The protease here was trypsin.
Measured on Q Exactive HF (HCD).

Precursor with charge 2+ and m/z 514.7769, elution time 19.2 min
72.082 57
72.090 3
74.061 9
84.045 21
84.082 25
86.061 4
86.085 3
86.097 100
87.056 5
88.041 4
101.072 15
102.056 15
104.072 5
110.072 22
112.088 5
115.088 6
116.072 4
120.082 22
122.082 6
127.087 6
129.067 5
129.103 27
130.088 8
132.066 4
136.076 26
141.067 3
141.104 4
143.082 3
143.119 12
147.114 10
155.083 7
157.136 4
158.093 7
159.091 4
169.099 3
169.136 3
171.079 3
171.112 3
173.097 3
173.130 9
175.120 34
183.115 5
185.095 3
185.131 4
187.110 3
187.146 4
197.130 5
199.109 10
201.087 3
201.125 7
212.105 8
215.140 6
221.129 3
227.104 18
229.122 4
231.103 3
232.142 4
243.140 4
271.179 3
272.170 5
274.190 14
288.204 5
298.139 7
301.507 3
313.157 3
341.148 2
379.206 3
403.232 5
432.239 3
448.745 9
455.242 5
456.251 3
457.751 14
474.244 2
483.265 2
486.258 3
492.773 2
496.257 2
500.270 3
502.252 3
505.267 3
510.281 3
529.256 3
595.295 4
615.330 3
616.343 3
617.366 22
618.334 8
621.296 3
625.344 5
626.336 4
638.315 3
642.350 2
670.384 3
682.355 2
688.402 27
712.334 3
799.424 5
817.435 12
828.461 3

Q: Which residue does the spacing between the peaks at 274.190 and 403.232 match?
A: The spacing comes out at 129.042. That corresponds to glutamate (E), residue mass 129.043.

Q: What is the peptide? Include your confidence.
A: {"GGPEATLEVR": "very strong, 99%"}

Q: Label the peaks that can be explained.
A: 72.082 Imm-V; 74.061 Imm-T; 84.045 Imm-E-18; 86.097 Imm-L/I; 87.056 a2; 102.056 Imm-E; 112.088 Imm-R-17; 158.093 y1-17; 175.120 y1; 212.105 b3; 274.190 y2; 298.139 int. PEA; 341.148 b4; 403.232 y3; 448.745 y8-18^2; 457.751 y8^2; 486.258 y9^2; 617.366 y5; 670.384 y6-18; 688.402 y6; 799.424 y7-18; 817.435 y7

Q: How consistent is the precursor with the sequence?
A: We calculate m/z 514.7722, so the error is +9.2 ppm.

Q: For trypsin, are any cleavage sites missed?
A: It has none.

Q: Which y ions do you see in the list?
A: y1, y2, y3, y5, y6, y7, y8 and y9.